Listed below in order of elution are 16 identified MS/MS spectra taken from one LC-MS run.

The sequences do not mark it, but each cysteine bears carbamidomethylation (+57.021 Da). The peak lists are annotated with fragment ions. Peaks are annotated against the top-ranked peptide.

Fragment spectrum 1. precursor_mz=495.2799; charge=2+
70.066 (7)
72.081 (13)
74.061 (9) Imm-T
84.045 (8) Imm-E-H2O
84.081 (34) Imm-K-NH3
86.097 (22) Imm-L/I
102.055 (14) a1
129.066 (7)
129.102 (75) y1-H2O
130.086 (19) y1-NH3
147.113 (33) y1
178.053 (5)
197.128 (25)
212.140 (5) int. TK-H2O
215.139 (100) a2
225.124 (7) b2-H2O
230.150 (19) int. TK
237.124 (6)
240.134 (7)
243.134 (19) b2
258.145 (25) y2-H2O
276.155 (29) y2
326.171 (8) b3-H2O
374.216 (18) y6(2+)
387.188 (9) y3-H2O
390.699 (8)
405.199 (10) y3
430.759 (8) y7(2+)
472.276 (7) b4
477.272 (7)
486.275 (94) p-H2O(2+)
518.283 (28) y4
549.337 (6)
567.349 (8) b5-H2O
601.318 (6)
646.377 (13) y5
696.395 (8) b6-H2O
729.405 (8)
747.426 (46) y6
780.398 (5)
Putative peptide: EITKLEEK (confidence 90%)
Calculated monoisotopic mass: 988.5441 Da

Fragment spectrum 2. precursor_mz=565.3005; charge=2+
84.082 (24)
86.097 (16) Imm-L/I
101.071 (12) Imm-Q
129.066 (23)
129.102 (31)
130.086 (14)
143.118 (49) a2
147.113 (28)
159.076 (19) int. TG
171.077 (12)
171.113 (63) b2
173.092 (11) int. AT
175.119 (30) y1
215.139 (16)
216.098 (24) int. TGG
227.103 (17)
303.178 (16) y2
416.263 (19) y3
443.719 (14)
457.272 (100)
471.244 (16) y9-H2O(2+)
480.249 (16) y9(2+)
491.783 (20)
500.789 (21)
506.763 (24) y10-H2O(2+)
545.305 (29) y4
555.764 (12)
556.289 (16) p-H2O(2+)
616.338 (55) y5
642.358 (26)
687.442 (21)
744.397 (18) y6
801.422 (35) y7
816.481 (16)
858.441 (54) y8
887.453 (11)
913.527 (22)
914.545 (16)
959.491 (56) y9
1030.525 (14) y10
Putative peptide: VATGGQAELQR (confidence 99%)
Calculated monoisotopic mass: 1128.5887 Da; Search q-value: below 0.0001

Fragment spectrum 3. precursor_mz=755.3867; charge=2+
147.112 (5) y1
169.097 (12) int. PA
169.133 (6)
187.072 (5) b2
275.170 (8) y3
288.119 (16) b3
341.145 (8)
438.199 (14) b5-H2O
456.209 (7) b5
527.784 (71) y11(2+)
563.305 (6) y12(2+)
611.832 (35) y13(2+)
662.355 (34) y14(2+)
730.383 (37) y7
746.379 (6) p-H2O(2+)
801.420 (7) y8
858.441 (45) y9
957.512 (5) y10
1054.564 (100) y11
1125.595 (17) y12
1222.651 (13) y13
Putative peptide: ADTPAPVGAPSRDGAK (confidence 99%)
Calculated monoisotopic mass: 1508.7583 Da; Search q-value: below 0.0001

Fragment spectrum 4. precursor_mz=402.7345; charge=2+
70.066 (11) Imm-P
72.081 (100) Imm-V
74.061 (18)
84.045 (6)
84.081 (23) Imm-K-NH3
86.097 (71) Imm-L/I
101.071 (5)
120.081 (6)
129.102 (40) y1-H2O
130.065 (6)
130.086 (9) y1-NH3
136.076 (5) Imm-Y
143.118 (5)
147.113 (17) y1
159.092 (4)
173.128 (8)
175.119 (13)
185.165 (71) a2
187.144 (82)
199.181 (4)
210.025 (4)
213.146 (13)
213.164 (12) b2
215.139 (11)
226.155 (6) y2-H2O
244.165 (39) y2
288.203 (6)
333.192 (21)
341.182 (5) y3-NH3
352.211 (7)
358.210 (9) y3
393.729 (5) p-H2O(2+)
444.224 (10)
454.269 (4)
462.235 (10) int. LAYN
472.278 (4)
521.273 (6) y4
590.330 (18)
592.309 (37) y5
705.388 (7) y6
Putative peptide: VLAYNPK (confidence 99%)
Calculated monoisotopic mass: 803.4541 Da; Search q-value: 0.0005

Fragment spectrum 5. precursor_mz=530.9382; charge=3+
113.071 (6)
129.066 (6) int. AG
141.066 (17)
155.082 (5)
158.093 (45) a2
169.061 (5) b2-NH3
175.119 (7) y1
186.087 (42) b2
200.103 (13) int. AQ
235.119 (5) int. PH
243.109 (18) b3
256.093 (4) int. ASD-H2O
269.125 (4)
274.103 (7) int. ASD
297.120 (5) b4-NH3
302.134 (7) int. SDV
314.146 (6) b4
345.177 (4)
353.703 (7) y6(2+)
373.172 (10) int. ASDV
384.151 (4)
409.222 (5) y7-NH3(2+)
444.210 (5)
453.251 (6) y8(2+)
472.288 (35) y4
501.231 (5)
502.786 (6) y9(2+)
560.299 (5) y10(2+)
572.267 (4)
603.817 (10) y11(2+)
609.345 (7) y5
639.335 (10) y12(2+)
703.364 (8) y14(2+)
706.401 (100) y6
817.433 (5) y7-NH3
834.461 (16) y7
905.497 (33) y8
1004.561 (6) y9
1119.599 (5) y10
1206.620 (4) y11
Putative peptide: NAGAASDVAQPHPSIR (confidence 99%)
Calculated monoisotopic mass: 1589.7910 Da; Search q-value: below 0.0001

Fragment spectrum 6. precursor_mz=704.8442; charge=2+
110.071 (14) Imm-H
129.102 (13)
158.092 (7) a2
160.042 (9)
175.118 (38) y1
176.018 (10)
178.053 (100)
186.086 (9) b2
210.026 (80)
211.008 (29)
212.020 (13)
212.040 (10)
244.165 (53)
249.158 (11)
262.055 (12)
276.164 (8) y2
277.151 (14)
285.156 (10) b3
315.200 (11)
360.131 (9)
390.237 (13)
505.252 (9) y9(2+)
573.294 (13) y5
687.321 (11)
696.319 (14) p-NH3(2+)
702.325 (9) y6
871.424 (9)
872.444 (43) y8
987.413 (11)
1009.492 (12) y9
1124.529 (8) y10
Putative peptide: NAVDHGIEAPETR (confidence 99%)
Calculated monoisotopic mass: 1407.6743 Da; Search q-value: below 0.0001

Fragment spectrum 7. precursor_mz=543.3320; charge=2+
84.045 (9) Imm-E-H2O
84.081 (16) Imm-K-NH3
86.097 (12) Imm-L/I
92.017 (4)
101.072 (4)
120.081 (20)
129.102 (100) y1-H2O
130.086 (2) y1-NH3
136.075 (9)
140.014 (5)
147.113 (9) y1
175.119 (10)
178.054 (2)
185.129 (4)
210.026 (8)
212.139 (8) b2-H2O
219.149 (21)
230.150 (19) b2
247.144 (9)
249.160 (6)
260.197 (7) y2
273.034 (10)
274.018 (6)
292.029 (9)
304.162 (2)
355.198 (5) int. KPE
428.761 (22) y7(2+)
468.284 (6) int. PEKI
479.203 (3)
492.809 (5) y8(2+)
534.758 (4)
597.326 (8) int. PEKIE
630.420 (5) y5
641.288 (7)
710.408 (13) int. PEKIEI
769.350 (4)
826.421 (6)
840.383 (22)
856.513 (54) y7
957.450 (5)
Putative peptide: TKPEKIEIK (confidence 99%)
Calculated monoisotopic mass: 1084.6492 Da; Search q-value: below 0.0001

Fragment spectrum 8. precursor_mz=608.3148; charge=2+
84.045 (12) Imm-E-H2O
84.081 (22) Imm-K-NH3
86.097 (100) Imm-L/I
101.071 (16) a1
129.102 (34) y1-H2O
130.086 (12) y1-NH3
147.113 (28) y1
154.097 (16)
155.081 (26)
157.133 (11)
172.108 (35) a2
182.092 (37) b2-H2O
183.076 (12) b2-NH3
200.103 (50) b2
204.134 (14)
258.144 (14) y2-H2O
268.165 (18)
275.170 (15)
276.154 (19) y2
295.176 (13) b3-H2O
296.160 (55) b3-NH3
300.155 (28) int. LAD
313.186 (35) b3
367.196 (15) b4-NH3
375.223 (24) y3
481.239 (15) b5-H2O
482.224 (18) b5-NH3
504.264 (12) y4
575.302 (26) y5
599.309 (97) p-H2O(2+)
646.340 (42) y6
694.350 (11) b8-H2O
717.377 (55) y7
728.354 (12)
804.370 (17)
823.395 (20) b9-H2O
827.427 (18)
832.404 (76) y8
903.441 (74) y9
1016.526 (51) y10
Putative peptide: QALADAAAEVEK (confidence 99%)
Calculated monoisotopic mass: 1214.6143 Da; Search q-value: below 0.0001

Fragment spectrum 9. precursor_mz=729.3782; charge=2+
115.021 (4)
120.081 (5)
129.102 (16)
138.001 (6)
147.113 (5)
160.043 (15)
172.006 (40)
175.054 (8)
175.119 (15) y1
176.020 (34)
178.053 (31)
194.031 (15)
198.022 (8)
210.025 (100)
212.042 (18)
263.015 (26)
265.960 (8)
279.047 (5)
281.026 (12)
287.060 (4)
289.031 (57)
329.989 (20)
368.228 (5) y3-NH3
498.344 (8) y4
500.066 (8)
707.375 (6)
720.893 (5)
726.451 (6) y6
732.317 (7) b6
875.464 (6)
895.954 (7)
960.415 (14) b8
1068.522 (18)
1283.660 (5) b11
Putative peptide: TRQACDVELPLR (confidence 90%)
Calculated monoisotopic mass: 1456.7456 Da; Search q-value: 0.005

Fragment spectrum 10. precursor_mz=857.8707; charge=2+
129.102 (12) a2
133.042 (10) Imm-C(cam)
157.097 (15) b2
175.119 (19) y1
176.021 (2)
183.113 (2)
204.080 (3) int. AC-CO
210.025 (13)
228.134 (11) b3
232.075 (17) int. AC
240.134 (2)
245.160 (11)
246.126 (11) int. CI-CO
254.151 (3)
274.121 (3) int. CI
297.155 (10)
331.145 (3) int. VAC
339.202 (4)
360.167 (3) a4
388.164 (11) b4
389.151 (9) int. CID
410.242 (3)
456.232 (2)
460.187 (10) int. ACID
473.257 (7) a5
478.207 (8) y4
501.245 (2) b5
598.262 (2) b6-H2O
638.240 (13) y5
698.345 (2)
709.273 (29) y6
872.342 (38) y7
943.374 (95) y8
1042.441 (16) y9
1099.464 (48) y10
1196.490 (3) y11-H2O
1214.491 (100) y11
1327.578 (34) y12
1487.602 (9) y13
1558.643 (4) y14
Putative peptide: GVACIDGVAYACGMDR (confidence 99%)
Calculated monoisotopic mass: 1713.7273 Da; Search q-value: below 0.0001

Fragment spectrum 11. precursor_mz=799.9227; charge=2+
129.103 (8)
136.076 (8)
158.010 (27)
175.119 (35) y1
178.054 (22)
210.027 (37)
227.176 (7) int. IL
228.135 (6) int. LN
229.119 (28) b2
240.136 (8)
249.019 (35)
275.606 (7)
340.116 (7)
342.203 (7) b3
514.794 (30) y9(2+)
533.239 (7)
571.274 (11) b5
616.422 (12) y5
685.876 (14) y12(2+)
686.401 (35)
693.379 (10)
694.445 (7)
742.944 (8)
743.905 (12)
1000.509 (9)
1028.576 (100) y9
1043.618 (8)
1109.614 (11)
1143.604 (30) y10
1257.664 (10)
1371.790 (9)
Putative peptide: LDLNDPEADSILKR (confidence 90%)
Calculated monoisotopic mass: 1597.8312 Da; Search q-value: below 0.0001

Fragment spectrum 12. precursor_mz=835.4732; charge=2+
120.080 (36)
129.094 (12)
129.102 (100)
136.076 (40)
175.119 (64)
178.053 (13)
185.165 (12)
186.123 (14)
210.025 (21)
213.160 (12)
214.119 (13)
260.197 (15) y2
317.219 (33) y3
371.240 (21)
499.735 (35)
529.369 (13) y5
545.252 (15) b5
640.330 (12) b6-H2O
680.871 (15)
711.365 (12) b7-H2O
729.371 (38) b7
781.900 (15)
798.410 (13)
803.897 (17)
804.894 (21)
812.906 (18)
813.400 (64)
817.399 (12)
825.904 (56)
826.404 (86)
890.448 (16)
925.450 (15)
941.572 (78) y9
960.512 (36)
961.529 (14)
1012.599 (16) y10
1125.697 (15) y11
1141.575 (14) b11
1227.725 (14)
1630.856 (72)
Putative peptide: EGEKTLAPSLDLVGKI (confidence 90%)
Calculated monoisotopic mass: 1668.9298 Da; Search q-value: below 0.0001

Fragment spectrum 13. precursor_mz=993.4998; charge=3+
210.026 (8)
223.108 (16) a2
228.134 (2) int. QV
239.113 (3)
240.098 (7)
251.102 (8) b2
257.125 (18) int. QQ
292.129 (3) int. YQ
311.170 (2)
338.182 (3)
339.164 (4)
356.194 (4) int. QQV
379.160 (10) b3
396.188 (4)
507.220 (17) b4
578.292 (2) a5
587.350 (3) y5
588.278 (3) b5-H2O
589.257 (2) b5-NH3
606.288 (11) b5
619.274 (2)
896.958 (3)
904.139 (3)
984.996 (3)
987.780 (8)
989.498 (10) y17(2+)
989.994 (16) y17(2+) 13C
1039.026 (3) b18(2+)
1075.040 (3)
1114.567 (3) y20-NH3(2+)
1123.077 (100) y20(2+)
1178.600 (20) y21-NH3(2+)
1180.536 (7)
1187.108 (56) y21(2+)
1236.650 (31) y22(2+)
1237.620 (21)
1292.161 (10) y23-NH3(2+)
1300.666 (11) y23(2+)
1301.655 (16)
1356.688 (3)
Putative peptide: SYQQVQPAVSVSIEREQFGEEGLIER (confidence 90%)
Calculated monoisotopic mass: 2977.4781 Da; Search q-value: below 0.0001

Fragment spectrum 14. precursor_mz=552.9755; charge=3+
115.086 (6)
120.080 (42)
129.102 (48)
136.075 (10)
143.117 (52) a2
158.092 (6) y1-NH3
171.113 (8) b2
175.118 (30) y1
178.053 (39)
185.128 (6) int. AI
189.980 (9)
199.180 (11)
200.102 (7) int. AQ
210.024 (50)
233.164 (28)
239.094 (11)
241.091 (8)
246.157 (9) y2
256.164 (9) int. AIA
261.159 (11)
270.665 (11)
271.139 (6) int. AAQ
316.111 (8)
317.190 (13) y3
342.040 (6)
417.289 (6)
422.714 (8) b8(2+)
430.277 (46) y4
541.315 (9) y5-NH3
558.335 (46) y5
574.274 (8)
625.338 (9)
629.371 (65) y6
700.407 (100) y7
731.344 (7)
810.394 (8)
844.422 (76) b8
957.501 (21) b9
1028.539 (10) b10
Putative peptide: IGDKLMDAIAAQLAAR (confidence 99%)
Calculated monoisotopic mass: 1655.9029 Da; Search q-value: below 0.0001

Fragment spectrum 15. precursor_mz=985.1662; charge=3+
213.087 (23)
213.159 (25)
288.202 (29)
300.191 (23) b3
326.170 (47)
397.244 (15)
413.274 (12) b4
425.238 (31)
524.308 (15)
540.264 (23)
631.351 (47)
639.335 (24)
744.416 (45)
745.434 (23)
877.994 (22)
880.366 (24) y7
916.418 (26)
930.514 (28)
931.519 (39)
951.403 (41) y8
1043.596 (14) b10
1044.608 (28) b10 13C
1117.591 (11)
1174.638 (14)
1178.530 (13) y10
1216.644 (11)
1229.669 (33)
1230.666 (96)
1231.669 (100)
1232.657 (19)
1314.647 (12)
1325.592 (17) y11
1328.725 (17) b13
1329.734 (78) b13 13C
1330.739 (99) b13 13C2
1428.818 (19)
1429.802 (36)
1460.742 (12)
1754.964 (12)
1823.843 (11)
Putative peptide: SIVLLSPLGYSPTGEIFNLACEDVAMR isolated at M+1 (confidence 90%)
Calculated monoisotopic mass: 2951.4773 Da
Likely also present: DVPDLVVGELWIGGASLAR (2+, m/z 984.04): b5 (540.264), y7 (631.351), b6 (639.335), y9 (930.514)

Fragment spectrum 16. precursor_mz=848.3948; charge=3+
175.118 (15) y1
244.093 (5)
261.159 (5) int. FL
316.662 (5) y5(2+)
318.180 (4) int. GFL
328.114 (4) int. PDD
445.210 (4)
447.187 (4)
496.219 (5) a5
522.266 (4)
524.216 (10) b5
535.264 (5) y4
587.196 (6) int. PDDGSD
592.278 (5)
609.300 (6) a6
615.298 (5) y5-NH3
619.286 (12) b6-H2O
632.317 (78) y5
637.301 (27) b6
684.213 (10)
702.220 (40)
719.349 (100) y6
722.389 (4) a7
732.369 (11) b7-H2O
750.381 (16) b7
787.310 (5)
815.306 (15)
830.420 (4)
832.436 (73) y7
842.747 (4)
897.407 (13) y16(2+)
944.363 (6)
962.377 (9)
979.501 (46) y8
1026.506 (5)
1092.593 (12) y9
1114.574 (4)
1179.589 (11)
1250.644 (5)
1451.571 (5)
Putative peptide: DGFGFLIPDDGSDDLFLSPTQMR (confidence 90%)
Calculated monoisotopic mass: 2542.1686 Da; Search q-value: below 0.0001

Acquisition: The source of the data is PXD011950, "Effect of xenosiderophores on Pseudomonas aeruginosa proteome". The sample derives from Pseudomonas aeruginosa PAO1. Cells lysed by sonication; protein precipitated with ammonium acetate in methanol, reduced, alkylated and digested with trypsin; nanoLC-MS/MS on an EASY-nLC 1000 with a Q Exactive Plus, label-free shotgun proteomics. Experimental condition: strain: PAO1; material: cell lysate; medium: iron-starvation medium. Digestion of the proteins employed trypsin.